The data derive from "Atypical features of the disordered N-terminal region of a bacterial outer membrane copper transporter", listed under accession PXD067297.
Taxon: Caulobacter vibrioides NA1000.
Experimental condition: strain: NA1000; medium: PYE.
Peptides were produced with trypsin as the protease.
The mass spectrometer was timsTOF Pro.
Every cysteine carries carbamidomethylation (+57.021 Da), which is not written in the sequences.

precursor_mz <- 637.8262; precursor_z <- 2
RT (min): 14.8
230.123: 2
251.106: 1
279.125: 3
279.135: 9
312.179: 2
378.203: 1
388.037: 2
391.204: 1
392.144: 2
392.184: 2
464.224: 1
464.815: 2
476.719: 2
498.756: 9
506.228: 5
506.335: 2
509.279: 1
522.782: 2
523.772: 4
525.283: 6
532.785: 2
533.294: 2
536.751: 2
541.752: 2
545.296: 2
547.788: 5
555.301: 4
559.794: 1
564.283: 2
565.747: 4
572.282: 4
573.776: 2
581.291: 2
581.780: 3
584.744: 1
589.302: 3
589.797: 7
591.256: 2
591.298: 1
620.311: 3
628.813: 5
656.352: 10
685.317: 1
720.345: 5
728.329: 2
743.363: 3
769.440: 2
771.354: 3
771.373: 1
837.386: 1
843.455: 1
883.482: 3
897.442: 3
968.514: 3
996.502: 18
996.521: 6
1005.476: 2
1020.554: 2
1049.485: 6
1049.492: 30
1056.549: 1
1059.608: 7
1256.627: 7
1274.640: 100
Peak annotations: 312.179 [y(2) +HR], 555.301 [y(4) +DK], 656.352 [y(5) +T], 769.440 [y(6) +I], 883.482 [y(7) +N], 523.772 [y(8)^2 +Y], 581.291 [y(9)^2 +D], 392.184 [b(3) +IDY], 506.228 [b(4) +N], 572.282 [y(9)-H2O^2]
Hits:
- IDYNITDKHR 0.90
Calculated mass: 1273.6415 Da; Precursor mass error: -2.9 ppm; Share of listed intensity explained: 11%; Cleavages seen: 7 of 9; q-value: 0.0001; Protein: OAR protein (CCNA_00776, A0A0H3C5J4); Protein positions: 402-411; Taxon: Caulobacter vibrioides; Neutral mass: 1273.638 Da; Residues the ladder does not order: D7-K8, H9-R10